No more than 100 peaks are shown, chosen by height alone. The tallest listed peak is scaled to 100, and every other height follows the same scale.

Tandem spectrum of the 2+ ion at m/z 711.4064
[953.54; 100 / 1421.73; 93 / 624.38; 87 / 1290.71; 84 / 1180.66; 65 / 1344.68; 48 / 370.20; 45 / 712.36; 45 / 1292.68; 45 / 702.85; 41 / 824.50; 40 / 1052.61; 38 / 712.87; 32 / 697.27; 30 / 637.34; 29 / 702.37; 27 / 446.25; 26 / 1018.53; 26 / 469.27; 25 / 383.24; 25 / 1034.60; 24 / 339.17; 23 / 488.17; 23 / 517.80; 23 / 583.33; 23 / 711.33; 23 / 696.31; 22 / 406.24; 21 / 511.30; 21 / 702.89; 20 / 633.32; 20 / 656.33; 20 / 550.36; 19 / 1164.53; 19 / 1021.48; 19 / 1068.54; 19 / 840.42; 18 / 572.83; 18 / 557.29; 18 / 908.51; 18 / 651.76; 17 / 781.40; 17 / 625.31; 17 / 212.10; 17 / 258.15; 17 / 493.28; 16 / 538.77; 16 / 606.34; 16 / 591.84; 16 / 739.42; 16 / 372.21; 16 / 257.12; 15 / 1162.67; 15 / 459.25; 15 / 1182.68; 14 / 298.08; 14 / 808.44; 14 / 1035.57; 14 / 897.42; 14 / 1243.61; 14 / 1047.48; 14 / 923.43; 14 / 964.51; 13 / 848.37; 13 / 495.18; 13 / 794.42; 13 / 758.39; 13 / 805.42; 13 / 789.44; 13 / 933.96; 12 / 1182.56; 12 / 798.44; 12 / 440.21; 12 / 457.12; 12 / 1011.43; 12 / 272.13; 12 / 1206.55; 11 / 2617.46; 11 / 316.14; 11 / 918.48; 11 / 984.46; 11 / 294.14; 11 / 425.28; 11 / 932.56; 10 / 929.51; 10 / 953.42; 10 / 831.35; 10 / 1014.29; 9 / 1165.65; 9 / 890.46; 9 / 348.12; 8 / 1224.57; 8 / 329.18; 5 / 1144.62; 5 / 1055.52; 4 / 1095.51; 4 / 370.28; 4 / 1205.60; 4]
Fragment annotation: 383.24 is y3, 511.30 is y4, 624.38 is y5, 824.50 is y7, 953.54 is y8, 1052.61 is y9, 1180.66 is y10, 370.20 is b3, 469.27 is b4, 798.44 is b7, 1034.60 is y9-H2O, 1035.57 is y9-NH3, 517.80 is y9-H2O^2, 1162.67 is y10-H2O, 1290.71 is y11-H2O, 781.40 is b7-NH3, 702.89 is prec-NH3^2
Ranking:
  IQQVETVLQHVK: very strong
Molecular formula: C63H108N18O19 | Explained intensity: 32% | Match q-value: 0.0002 | Protein: Nesprin-2 (Syne2, Q6ZWQ0) | Measured neutral mass: 1420.798 Da

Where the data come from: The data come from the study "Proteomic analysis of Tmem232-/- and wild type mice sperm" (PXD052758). Sample origin: Mus musculus. The sample: material: sperm from caudal epididymis; time: 8 weeks old; multiplexed genotypes: Tmem232 knockout and wild type. The digest was prepared with trypsin. Note that the instrument was timsTOF Pro. Fragments with a clear isotope pattern were recalculated as singly charged ions.